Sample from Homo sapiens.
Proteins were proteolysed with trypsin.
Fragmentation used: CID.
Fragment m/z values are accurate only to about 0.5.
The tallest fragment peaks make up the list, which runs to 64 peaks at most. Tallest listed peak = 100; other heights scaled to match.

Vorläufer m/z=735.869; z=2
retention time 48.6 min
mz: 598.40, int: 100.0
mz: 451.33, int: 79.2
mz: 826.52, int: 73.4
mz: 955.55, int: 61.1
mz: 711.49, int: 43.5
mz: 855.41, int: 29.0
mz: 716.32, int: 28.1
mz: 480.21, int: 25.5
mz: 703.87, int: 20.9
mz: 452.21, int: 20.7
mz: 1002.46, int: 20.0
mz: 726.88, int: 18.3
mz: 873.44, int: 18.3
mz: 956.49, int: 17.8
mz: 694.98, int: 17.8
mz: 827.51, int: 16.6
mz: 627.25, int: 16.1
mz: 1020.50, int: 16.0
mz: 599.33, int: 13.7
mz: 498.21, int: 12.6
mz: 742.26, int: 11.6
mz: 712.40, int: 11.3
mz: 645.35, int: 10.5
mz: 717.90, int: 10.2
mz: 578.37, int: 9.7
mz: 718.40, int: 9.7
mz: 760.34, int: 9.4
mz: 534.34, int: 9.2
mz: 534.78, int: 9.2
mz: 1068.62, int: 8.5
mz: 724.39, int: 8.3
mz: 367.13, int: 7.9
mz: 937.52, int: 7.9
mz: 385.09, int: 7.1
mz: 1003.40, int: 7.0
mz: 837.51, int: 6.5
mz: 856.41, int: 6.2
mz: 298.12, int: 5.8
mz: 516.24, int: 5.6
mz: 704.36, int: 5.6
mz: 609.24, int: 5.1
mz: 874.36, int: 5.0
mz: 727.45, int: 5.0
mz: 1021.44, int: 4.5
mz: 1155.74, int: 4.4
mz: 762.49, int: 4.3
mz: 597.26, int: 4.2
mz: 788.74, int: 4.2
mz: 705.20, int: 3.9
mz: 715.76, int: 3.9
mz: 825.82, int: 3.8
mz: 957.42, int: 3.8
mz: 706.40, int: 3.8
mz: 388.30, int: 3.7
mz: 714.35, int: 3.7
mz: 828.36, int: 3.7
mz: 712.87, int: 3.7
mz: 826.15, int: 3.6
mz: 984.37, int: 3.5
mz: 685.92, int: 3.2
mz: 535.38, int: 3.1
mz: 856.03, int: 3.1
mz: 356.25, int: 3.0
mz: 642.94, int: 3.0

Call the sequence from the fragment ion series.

The precursor at m/z 735.869, charge 2+, has a neutral mass of 1469.723 Da.

Starting from water plus a proton (19.018), the y series reads from the C-terminus:
y1 451.33: +432.31 = K(+304.21)
y2 598.40: +147.07 = maybe F, or M(+15.99)
y3 711.49: +113.09 = L/I
y4 826.52: +115.03 = D
y5 955.55: +129.03 = E
y6 1068.62: +113.07 = L/I
y7 1155.74: +87.12 = S
Last y -> MH+ (whole peptide): 314.99 = a gap that fits E + W (order open)

b series read N-terminus first; origin at a proton (1.007):
b ion 516.24: +515.23 = an unresolved gap
b ion 645.35: +129.11 = E
b ion 760.34: +114.99 = D
b ion 873.44: +113.10 = L/I
b ion 1020.50: +147.06 = maybe F, or M(+15.99)
Going from the last b ion to the whole peptide (MH+ minus water): 432.22 = K(+304.21)

What the steps support is {314.99}SLEDL{147.06}K[+304.2071]; they leave the rest open. I and L are not distinguished.

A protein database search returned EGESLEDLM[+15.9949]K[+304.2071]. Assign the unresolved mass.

- EGE: calculated 315.107, observed 314.99
- M[+15.9949]: calculated 147.035, observed 147.06
The whole peptide comes to 1469.724 Da, against 1469.723 measured.

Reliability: firm
Labelled peaks: y2 at 598.40, y1 at 451.33, y4 at 826.52, y5 at 955.55, y3 at 711.49, b8-H2O at 855.41, y1 iso1 at 452.21, b9-H2O at 1002.46, precursor-H2O 2+ at 726.88, b8 at 873.44, y5 iso1 at 956.49, y4 iso1 at 827.51, b6-H2O at 627.25, b9 at 1020.50, y2 iso1 at 599.33, b5-H2O at 498.21, b7-H2O at 742.26, y3 iso1 at 712.40, b6 at 645.35, y7 2+ at 578.37, b7 at 760.34, y6 2+ at 534.78, y6 at 1068.62, y5-H2O at 937.52, b4-H2O at 385.09, b9-H2O iso1 at 1003.40, b3-H2O at 298.12, b5 at 516.24, b8 iso1 at 874.36, b9 iso1 at 1021.44, y7 at 1155.74, y8 2+ at 642.94